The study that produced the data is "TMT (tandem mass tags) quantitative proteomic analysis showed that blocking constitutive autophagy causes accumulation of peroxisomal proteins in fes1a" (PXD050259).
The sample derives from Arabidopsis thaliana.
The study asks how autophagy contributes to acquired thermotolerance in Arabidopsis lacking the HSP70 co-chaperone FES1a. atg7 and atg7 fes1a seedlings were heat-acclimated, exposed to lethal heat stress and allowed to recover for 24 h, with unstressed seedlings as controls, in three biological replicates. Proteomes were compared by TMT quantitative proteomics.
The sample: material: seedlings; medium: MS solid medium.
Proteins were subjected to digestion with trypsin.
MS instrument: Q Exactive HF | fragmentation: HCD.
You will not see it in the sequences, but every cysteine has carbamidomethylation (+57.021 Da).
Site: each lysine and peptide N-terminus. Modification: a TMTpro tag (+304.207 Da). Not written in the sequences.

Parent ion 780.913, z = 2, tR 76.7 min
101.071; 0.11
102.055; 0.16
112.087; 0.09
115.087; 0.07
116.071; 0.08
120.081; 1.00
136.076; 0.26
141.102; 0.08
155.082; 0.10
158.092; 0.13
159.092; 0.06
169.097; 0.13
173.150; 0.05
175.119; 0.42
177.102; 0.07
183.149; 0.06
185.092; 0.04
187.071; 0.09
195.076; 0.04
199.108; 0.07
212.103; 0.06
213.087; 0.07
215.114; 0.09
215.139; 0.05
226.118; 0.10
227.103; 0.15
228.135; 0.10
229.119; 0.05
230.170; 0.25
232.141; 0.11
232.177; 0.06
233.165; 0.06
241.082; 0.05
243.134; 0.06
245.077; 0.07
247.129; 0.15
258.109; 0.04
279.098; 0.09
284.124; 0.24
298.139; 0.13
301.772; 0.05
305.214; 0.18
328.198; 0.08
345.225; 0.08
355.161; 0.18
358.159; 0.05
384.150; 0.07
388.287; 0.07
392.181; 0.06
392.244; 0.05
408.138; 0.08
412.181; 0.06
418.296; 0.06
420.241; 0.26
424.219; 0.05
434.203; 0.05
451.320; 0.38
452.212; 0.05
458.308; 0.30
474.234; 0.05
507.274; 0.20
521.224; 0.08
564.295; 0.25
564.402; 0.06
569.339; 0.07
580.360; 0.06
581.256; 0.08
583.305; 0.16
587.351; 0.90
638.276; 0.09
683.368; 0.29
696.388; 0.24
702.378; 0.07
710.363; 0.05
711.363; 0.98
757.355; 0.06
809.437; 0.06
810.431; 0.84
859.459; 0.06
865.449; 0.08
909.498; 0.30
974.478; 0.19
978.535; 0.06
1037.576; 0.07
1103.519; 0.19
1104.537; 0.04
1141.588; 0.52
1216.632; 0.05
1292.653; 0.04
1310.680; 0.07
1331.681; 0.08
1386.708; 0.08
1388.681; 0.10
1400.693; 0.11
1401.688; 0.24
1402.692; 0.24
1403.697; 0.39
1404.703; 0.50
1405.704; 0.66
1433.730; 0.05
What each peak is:
175.12,y1 +R
232.14,y2 +G
345.23,y3 +L
458.31,y4 +L
587.35,y5 +E
702.38,y6 +D
865.45,y7 +Y
1141.59,y9 +YI
420.24,b1 +D
583.31,b2 +Y
696.39,b3 +I
859.46,b4 +Y
974.48,b5 +D
1103.52,b6 +E
1386.71,b9 +LLG
158.09,y1-NH3
215.11,y2-NH3
328.20,y3-NH3
569.34,y5-H2O
424.22,y7-H2O++
392.24,a1
358.16,internal DEL
392.18,internal IYD
408.14,internal YDE
521.22,internal IYDE
102.06,E immonium
112.09,R-NH3 immonium
136.08,Y immonium
305.21,whole tag
Match: DYIYDELLGR (99%)
Monoisotopic mass: 1559.8156 Da; Cleavages seen: 9 of 9; Observed mass: 1559.811 Da; Residues whose order the peaks leave open: none